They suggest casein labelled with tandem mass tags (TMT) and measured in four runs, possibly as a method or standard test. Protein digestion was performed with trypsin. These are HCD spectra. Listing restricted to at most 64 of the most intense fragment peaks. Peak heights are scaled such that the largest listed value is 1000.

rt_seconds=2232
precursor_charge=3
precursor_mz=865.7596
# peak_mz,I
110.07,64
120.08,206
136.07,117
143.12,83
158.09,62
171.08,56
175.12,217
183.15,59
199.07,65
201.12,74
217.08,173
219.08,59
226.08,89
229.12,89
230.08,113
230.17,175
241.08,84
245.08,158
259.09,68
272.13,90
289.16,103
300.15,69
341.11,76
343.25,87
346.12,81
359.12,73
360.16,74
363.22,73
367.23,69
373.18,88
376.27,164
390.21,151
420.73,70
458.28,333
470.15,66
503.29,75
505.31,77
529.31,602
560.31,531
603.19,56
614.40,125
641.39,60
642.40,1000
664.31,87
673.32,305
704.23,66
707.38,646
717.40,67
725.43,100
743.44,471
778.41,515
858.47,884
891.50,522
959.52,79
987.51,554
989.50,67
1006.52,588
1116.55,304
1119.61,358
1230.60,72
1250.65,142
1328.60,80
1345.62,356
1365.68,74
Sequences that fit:
1. [TMT6plex]-LDAITDEENDMLDLAFGLTNR: 99%
Monoisotopic mass: 2594.2737 Da; Precursor mass error: -6.4 ppm; Explained intensity: 87%
Marked peaks:
642.40: b4
858.47: b6
707.38: y6
529.31: b3
1006.52: y9
987.51: b7
560.31: y5
891.50: y8
778.41: y7
743.44: b5
1119.61: y10
1345.62: b10
458.28: b2
1116.55: b8
175.12: y1
120.08: imm F
230.17: cleaved tag
217.08: int(TD)
245.08: int(DE)
390.21: y3
1250.65: y11
614.40: a4
230.08: int(ND)
289.16: y2
725.43: b5-H2O
272.13: y2-NH3
229.12: int(LD)
373.18: y3-NH3
343.25: b1
241.08: int(EE-H2O)
346.12: int(TDE)
1328.60: b10-NH3
959.52: a7
341.11: int(END-H2O)
503.29: y4
360.16: int(DML)
1365.68: y12
201.12: int(LD-CO)
359.12: int(END)
1230.60: b9
300.15: int(DAI)
259.09: int(EE)
989.50: y9-NH3
199.07: int(TD-H2O)
158.09: y1-NH3